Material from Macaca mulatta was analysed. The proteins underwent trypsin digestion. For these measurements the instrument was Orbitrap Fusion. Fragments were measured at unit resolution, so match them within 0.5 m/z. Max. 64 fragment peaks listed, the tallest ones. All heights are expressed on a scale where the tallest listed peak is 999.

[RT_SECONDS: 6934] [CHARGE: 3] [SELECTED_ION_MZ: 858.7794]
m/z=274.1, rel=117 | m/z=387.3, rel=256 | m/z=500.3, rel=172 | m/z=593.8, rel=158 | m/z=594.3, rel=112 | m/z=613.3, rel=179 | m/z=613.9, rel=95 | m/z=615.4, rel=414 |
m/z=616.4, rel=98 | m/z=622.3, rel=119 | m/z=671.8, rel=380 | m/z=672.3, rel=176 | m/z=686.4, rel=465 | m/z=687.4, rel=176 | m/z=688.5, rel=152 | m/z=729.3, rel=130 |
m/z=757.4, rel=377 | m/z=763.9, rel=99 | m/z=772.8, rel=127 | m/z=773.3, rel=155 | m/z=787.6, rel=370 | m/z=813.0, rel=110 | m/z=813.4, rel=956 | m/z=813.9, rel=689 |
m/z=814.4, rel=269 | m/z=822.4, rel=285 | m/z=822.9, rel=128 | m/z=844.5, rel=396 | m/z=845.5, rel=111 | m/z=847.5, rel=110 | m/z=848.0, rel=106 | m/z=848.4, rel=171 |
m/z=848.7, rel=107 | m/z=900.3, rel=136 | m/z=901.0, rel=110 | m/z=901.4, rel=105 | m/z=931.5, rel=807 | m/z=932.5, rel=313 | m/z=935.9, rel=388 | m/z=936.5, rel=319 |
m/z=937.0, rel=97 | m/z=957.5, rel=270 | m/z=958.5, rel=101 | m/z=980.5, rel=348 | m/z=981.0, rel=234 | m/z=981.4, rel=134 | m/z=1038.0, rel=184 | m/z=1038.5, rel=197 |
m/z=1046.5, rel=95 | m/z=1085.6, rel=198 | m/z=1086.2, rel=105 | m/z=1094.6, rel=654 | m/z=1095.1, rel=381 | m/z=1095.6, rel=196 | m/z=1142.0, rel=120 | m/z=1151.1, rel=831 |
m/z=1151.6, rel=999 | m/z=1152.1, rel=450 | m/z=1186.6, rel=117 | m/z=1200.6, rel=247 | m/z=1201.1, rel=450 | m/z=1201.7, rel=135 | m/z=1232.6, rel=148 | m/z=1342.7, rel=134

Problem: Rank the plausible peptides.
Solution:
  [+304.2071]-YVC[+57.0215]MVQTGVDSVSSAADLIVR - almost certain

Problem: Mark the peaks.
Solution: b12-H2O++ at 813.4, b19++ at 1151.1, y9 at 931.5, b18++ at 1094.6, y6 at 686.4, b20++ at 1201.1, y5 at 615.4, y8 at 844.5, b15-H2O++ at 935.9, b9++ at 671.8, y7 at 757.4, b16++ at 980.5, y9 isotope at 932.5, b12++ at 822.4, b5 at 957.5, y3 at 387.3, b6 or b18-H2O++ at 1085.6, b17++ at 1038.5, y6 isotope at 687.4, y4 at 500.3, b11++ at 773.3, y12 at 1232.6, b9 at 1342.7, b10++ at 729.3, b19-H2O++ at 1142.0, y2 at 274.1, b7 at 1186.6, y8 isotope at 845.5, b5 isotope at 958.5, b11-H2O++ at 763.9, y5 isotope at 616.4

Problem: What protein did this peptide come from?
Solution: Contactin 3 (CNTN3, F7HRQ9), residues 575 to 595; number of other genes with the same peptide: 1.